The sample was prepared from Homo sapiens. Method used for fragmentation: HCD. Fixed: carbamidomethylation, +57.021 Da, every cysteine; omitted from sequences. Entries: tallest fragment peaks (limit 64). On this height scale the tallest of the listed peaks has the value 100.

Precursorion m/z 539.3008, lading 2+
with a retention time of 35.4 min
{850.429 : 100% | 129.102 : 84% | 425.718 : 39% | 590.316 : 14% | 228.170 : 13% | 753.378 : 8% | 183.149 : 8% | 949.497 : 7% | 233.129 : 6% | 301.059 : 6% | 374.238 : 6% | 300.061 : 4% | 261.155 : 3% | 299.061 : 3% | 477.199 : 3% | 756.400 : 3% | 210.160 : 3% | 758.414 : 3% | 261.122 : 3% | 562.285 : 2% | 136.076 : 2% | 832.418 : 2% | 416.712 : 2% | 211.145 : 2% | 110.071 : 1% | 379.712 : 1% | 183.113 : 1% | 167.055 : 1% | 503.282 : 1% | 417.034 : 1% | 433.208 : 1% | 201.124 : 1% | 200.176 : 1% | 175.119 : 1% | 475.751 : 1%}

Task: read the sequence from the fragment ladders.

A precursor at m/z 539.3008 with charge 2+ means a neutral mass of 1076.587 Da.

y ladder as read from the C-terminus, with water plus a proton (19.018) as the base:
y(n) 261.155: +242.137 = a mass that would fit E + L/I, or K + N
y(n) 374.238: +113.083 = L/I
y(n) 503.282: +129.044 = E
y(n) 590.316: +87.034 = S
y(n) 753.378: +163.062 = Y
y(n) 850.429: +97.051 = P
y(n) 949.497: +99.068 = V
From the final y ion to the full peptide (MH+): 128.10 = K

Combined: KVPYSEL(242.137 Da). These steps give only the mass of each gap. Each L may be isoleucine.

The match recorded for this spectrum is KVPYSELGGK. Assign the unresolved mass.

242.137 = GGK (calculated 242.138)
Calculated mass 1076.587 Da; observed 1076.587 Da.

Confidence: almost certain
Explained peaks: 850.429 (y8), 129.102 (y1-H2O), 425.718 (y8^2), 590.316 (y6), 228.170 (b2), 753.378 (y7), 949.497 (y9), 233.129 (internal PY-CO), 374.238 (y4), 261.155 (y3), 477.199 (internal PYSE), 210.160 (b2-H2O), 261.122 (internal PY), 136.076 (imm(Y)), 832.418 (y8-H2O), 416.712 (y8-H2O^2), 211.145 (b2-NH3), 503.282 (y5), 200.176 (a2)